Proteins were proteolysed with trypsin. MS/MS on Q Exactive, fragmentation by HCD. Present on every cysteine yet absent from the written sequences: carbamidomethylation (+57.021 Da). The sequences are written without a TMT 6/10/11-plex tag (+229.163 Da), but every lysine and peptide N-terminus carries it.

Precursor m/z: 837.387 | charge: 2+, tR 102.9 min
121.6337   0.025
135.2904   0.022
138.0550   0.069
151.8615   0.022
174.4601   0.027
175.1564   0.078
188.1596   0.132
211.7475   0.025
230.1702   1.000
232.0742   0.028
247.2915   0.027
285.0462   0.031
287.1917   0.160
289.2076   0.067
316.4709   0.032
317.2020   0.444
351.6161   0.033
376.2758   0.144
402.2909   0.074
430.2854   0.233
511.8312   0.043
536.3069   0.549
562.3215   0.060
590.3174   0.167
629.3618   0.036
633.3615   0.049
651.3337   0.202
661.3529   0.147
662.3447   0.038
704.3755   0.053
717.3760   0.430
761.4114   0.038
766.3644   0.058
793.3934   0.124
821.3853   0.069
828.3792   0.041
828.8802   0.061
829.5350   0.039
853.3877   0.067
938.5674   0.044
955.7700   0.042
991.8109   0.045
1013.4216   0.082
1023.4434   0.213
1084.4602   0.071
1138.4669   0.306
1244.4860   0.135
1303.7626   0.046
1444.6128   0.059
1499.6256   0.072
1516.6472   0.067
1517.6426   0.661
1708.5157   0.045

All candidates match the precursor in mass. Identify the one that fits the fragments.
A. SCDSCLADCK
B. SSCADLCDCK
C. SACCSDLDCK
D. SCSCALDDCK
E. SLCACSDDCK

(E)
How many b and y ions does each candidate match? 6 for A, 6 for B, 6 for C, 7 for D and 15 for E.

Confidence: 99%
Identified fragments: 230.1702 tag ion | 232.0742 internal-CA | 289.2076 a1 | 317.2020 b1 | 376.2758 y1 | 402.2909 a2 | 430.2854 b2 | 536.3069 y2 | 562.3215 a3 | 590.3174 b3 | 633.3615 a4 | 651.3337 y3 | 661.3529 b4 | 766.3644 y4 | 793.3934 a5 | 821.3853 b5 | 828.3792 precursor-H2O++ | 828.8802 precursor-NH3++ | 853.3877 y5 | 1013.4216 y6 | 1023.4434 b7 | 1084.4602 y7 | 1138.4669 b8 | 1244.4860 y8